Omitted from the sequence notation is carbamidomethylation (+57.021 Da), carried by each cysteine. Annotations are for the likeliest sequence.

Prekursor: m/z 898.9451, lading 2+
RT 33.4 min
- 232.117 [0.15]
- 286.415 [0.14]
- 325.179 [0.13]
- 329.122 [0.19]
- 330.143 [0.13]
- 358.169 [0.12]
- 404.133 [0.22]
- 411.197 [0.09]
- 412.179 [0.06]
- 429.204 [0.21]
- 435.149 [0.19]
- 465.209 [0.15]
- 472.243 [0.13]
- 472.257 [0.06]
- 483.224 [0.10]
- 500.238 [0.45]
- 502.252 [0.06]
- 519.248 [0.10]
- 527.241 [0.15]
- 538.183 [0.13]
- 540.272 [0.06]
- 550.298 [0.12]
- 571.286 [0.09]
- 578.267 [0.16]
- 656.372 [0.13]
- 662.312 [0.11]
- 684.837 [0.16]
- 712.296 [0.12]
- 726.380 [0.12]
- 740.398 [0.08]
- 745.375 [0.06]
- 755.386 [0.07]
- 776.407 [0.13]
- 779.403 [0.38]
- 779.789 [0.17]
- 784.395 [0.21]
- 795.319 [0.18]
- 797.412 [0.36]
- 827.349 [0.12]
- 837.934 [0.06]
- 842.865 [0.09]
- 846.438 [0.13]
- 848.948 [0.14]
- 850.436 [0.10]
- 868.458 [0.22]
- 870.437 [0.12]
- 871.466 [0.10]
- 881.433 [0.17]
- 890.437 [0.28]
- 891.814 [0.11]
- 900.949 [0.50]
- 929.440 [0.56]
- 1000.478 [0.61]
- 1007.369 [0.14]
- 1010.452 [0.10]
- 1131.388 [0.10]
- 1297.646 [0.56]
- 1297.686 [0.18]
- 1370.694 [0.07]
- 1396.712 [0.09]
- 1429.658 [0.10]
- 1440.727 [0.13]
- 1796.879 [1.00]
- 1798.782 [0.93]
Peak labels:
| m/z | ion |
|---|---|
| 929.440 | y11+ |
| 1000.478 | y12+ |
| 1297.646 | y15+ |
| 684.837 | y16++ |
| 784.395 | y18++ |
| 358.169 | b3+ |
| 429.204 | b4+ |
| 500.238 | b5+ |
| 797.412 | b8+ |
| 868.458 | b9+ |
| 330.143 | y3-NH3+ |
| 411.197 | b4-H2O+ |
| 412.179 | b4-NH3+ |
| 483.224 | b5-NH3+ |
| 779.403 | b8-H2O+ |
| 850.436 | b9-H2O+ |
| 890.437 | precursor-NH3++ |
| 1796.879 | precursor+ |
Ranked matches: {"TQQAAPTVAPSGLGGGGGDR": "90%"}
PTMs: none; Mass error: -3.1 ppm; Share of listed intensity explained: 45%; Cleavages seen: 6 of 19; Observed mass: 1795.876 Da; Order not fixed by the main ion series: T1-Q2, P6-V8, P10-R20

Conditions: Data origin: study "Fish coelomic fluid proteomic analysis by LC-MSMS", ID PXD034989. Digestion protease: trypsin. Mass spectrometer: timsTOF Pro.